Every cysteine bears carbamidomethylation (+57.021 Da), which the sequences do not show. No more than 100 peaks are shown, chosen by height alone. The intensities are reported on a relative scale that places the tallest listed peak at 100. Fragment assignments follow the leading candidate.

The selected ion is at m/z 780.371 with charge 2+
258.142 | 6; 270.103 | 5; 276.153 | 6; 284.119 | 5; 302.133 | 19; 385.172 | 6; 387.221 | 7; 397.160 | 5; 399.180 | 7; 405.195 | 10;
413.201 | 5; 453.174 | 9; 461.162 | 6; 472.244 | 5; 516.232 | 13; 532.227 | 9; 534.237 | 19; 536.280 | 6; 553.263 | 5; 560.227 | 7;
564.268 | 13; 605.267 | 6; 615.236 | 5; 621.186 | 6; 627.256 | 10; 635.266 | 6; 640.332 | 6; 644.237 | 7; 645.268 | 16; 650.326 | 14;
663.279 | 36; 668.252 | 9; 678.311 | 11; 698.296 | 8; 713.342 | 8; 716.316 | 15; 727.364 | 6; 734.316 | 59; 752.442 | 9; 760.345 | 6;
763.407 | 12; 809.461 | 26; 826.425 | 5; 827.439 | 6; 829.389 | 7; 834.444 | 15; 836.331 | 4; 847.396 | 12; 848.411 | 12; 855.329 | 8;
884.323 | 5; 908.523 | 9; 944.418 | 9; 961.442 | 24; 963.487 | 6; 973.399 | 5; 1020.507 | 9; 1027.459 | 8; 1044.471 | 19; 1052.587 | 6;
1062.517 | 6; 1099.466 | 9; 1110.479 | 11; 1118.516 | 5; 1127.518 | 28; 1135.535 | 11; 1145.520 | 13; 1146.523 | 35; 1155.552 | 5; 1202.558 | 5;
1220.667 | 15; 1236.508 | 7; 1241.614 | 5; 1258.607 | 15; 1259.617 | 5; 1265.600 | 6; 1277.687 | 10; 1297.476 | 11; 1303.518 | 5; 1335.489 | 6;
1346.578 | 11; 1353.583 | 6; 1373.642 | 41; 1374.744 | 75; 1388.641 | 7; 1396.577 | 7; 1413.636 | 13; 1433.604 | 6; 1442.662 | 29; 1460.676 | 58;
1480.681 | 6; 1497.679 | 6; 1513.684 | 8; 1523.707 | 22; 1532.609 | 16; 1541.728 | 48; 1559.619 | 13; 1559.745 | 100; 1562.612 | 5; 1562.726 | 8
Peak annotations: y2 +EK 276.153 | y3 +E 405.195 | y4 +E 534.237 | y5 +E 663.279 | y6 +A 734.316 | y7 +L 847.396 | y8 +N 961.442 | y9 +T(-h2o) 1044.471 | y10 +T 1145.520 | y11 +L 1258.607 | y12 +D 1373.642 | y13 +S 1460.676 | b3 +VSD 302.133 | b7 713.342 | b8 +L 826.425 | b11 +AEE 1155.552 | b13 +EE 1413.636 | y2-H2O 258.142 | y4-H2O 516.232 | y5-H2O 645.268 | y7-H2O 829.389 | y8-NH3 944.418 | y9-NH3 1027.459 | y10-H2O 1127.518 | y12-H2O^2 678.311 | y13-H2O 1442.662 | b3-H2O 284.119 | DLTT(-h2o) internal 413.201 | y11+i 1259.617
Peptide matches:
1) VSDLTT(-h2o)NLAEEEEK (90%)
Monoisotopic mass: 1558.7362 Da; Matched intensity: 38%; Bond coverage: 13 of 13; Protein: Myosin-11 (Myh11, O08638); Residues: 1008-1021; Taxon: Mus musculus; Measured neutral mass: 1558.727 Da

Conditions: Sample origin: Mus musculus. Sample details: material: sperm from caudal epididymis; time: 8 weeks old; multiplexed genotypes: Tmem232 knockout and wild type. Digest: trypsin. Spectra from timsTOF Pro. Fragment peaks have been charge-reduced to 1+ wherever their charge could be determined.